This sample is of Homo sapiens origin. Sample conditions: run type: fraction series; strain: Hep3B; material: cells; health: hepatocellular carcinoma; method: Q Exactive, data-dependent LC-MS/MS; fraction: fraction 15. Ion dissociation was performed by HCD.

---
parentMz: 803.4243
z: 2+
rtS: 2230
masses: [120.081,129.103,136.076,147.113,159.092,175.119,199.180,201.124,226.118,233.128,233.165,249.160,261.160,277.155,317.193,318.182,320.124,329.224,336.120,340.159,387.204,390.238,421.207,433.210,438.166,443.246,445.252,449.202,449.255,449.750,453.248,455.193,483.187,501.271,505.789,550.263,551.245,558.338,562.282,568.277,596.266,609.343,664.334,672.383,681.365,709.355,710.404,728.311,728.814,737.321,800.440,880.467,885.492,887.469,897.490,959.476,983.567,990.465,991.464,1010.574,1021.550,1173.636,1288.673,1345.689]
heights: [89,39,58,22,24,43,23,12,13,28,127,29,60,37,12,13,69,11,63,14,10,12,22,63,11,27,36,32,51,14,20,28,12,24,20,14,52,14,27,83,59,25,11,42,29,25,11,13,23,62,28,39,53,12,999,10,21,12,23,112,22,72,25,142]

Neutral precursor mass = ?
1604.834 Da; that is (m/z − 1.00728) times 2.

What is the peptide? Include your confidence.
LFGDYLPQNIQAAR (99%)

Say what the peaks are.
120.08 -> imm(F); 136.08 -> imm(Y); 175.12 -> y1; 226.12 -> int PQ; 233.17 -> a2; 249.16 -> int YL-CO; 261.16 -> b2; 277.16 -> int YL; 317.19 -> y3; 318.18 -> b3; 320.12 -> int FGD; 336.12 -> int GDY; 340.16 -> int PQN; 433.21 -> b4; 445.25 -> y4; 449.20 -> int GDYL; 449.26 -> y8++; 453.25 -> int LPQN; 483.19 -> int FGDY; 505.79 -> y9++; 558.34 -> y5; 568.28 -> a5; 596.27 -> b5; 664.33 -> y12-H2O++; 672.38 -> y6; 681.37 -> a6; 709.36 -> b6; 800.44 -> y7; 880.47 -> y8-NH3; 897.49 -> y8; 1010.57 -> y9; 1173.64 -> y10; 1288.67 -> y11; 1345.69 -> y12